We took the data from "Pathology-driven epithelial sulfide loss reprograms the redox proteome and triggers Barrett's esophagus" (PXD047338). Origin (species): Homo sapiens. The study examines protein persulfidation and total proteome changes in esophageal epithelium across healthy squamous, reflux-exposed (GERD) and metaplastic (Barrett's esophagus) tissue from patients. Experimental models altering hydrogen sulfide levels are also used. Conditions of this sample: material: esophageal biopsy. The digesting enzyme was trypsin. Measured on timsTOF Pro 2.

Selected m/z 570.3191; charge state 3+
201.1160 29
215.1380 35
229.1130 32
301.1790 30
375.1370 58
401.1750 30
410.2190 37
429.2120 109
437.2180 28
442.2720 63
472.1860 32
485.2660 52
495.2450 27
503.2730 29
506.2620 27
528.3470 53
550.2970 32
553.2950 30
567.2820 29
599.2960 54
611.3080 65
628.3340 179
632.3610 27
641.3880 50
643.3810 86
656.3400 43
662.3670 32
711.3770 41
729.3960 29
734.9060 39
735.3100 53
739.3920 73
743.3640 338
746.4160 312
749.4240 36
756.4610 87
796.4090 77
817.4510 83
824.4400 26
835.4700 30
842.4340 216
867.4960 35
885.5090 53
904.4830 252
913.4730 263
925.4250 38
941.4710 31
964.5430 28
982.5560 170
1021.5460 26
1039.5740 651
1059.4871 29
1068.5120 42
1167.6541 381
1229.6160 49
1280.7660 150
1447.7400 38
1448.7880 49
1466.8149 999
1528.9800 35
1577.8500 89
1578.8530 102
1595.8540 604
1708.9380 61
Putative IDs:
1. LEGELKGPELDVKGPK - near certain
Modifications: none | Chemical formula: C76H129N19O25 | Share of listed intensity explained: 53% | Cleavages seen: 10 of 15 | Protein match: Neuroblast differentiation-associated protein AHNAK (AHNAK, Q09666) | Position in protein: 2337-2352 | Taxon: Homo sapiens | Measured neutral mass: 1707.935 Da | Residues the ladder does not order: G3-E4, V12-K16
What each peak is: 1466.8149: y14; 1039.5740: y10; 1595.8540: y15; 1167.6541: y11; 982.5560: y9; 1280.7660: y12; 1578.8530: y15-NH3; 1577.8500: y15-H2O; 756.4610: y7; 643.3810: y6; 1708.9380: precursor; 885.5090: y8; 528.3470: y5; 1448.7880: b14-NH3; 215.1380: a2; 867.4960: y8-H2O; 964.5430: y9-H2O; 632.3610: y12-NH3++; 824.4400: b8